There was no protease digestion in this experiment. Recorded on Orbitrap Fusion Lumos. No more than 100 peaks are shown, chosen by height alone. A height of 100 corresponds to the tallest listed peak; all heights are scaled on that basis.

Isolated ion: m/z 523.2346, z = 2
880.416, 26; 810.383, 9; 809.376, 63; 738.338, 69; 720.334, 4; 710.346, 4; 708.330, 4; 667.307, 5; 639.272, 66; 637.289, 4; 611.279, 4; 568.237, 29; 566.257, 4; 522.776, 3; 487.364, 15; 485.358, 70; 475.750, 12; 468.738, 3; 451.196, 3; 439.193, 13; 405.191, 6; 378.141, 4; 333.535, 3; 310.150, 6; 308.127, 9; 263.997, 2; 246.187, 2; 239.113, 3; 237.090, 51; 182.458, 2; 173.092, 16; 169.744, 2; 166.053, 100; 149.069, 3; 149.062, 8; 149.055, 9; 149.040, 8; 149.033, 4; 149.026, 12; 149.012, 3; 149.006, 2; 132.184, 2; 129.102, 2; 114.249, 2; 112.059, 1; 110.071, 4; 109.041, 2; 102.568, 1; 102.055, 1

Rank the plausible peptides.
ATHEEAVAAM(+15.99)
Probability correct: 0.99
Could also be: n/a

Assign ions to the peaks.
y1	166.053
b7	738.338
b6	639.272
b8	809.376
y2	237.090
b5	568.237
b9	880.416
b2	173.092
b4	439.193
b8 M+1	810.383
y3	308.127
b3	310.150
b8²⁺	405.191
a7	710.346
a6	611.279
b7-H2O	720.334
imm H	110.071
int. TH	239.113
imm E	102.055